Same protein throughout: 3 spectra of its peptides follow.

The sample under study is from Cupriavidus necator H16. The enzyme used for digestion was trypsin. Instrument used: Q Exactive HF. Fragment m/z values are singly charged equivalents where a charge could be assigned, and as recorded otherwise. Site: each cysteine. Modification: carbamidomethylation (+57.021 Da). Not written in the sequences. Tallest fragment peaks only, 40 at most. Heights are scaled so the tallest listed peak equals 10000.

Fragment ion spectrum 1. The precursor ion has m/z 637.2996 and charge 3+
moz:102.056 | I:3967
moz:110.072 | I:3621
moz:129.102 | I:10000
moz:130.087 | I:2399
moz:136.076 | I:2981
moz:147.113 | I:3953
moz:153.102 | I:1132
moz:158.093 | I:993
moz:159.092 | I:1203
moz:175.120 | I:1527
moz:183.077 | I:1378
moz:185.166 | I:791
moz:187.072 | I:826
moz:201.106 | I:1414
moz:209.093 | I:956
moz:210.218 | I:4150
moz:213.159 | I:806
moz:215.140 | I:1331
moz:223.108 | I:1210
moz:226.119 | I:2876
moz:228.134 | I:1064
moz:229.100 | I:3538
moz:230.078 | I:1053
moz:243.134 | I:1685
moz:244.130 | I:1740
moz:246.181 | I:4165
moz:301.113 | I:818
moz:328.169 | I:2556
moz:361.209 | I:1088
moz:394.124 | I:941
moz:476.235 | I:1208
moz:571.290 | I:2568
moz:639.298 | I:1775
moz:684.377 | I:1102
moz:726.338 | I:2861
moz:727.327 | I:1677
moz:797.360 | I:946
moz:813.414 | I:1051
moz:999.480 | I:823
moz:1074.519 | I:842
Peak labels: y1 at 147.113, y2 at 246.181, y3 at 361.209, y4 at 476.235, y5 at 639.298, y6 at 726.338, y7 at 797.360, b2 at 244.130, b5 at 571.290, b6 at 684.377, b7 at 813.414, b9 at 999.480, y1-H2O at 129.102, y1-NH3 at 130.087, b2-H2O at 226.119, int(ADN) at 301.113, int(PMV) at 328.169, int(YDD) at 394.124, immonium E at 102.056, immonium Y at 136.076
Sequence: DKPMVLEADNASYDDVK [0.99]

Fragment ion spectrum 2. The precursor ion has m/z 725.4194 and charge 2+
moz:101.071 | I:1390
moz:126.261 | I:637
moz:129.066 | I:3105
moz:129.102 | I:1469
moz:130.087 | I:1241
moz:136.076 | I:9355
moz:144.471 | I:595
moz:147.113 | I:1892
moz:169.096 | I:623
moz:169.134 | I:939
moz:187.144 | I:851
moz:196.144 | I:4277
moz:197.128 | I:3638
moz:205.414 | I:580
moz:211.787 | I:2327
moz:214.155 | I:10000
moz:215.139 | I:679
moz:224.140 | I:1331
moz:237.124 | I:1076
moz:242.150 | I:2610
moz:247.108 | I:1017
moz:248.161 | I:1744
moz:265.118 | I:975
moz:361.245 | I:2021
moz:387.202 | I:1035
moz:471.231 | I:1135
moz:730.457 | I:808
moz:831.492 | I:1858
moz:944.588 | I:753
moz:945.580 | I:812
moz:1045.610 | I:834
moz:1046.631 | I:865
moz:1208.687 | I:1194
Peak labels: y1 at 147.113, y2 at 248.161, y3 at 361.245, y7 at 730.457, y8 at 831.492, y9 at 944.588, y10 at 1045.610, y11 at 1208.687, b2 at 242.150, y1-H2O at 129.102, y1-NH3 at 130.087, b2-H2O at 224.140, b3-H2O at 387.202, a1 at 101.071, a2 at 214.155, int(TL-CO) at 187.144, int(TL-H2O) at 197.128, int(TL) at 215.139, int(YT-CO) at 237.124, int(YT-H2O) at 247.108, int(YT) at 265.118, immonium Y at 136.076
Sequence: QIYTLTGNVVLTK [0.99]

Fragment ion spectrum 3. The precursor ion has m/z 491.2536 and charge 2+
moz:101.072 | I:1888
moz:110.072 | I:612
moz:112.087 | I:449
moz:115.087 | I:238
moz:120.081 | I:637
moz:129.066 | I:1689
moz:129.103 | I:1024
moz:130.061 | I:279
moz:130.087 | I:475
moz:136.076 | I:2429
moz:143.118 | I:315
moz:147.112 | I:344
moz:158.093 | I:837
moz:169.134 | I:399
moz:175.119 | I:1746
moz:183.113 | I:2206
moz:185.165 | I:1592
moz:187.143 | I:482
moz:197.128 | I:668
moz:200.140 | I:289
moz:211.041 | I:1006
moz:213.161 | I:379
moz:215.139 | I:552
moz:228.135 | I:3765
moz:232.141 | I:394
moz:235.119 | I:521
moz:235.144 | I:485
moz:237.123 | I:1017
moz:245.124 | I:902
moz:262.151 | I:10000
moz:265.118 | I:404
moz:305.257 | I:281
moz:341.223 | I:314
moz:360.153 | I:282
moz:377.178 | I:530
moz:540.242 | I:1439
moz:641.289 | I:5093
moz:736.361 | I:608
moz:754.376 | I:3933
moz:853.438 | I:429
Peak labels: y1 at 175.119, y2 at 262.151, y3 at 377.178, y4 at 540.242, y5 at 641.289, y6 at 754.376, y7 at 853.438, b2 at 129.066, b3 at 228.135, b4 at 341.223, y1-NH3 at 158.093, y2-NH3 at 245.124, y3-NH3 at 360.153, y6-H2O at 736.361, a2 at 101.072, a3 at 200.140, int(VL-CO) at 185.165, int(LT-CO) at 187.143, int(LT-H2O) at 197.128, int(VL) at 213.161, int(LT) at 215.139, int(TY-CO) at 237.123, int(TY) at 265.118, immonium R-NH3 at 112.087, immonium Y at 136.076
Sequence: GAVLTYDSR [0.99]

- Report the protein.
  Lipopolysaccharide export system protein LptA (lptA, Q0KEN2).

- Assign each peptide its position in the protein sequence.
  DKPMVLEADNASYDDVK (39-55), QIYTLTGNVVLTK (56-68), GAVLTYDSR (151-159).

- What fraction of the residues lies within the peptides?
  They account for 39 of the protein's 216 residues (18%).